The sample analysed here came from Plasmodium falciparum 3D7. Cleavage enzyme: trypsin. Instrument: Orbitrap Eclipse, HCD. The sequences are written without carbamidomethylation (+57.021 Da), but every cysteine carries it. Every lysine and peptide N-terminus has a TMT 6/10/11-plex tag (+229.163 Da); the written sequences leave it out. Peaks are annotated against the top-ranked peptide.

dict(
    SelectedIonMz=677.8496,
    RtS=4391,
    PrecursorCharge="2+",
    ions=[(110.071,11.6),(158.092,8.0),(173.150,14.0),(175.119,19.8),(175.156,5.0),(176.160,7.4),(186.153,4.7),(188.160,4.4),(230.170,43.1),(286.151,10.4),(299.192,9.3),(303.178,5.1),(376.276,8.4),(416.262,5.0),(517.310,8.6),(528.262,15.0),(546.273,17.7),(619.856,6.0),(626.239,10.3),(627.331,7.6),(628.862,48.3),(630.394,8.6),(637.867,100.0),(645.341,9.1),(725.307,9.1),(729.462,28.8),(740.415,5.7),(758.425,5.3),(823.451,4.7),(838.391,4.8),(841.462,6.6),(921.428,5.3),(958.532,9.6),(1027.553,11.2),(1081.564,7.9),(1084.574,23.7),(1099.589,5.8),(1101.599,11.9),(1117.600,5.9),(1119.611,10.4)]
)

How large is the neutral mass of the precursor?
1353.685 Da = 2 × (m/z − 1.00728).

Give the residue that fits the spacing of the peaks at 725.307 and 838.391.
The residue matching the gap of 113.084 is leucine or isoleucine (L/I), residue mass 113.084.

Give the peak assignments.
158.092 y_1-NH3, 175.119 y_1, 230.170 tag ion, 286.151 y_3-NH3, 303.178 y_3, 416.262 y_4, 517.310 y_5, 528.262 b_3-H3PO4, 626.239 b_3, 627.331 b_4-H3PO4, 628.862 precursor-H3PO4++, 630.394 y_6, 725.307 b_4, 729.462 y_7, 740.415 b_5-H3PO4, 838.391 b_5, 841.462 b_6-H3PO4, 921.428 b_6-H2O, 958.532 y_9

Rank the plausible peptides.
1) S[Phospho]NDVITLGAR, probability 0.99

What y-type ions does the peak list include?
y1, y3, y4, y5, y6, y7 and y9.

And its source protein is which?
Uncharacterized protein PF3D7_1120000 (PF11_0207, Q8IIG7), residues 95 to 104.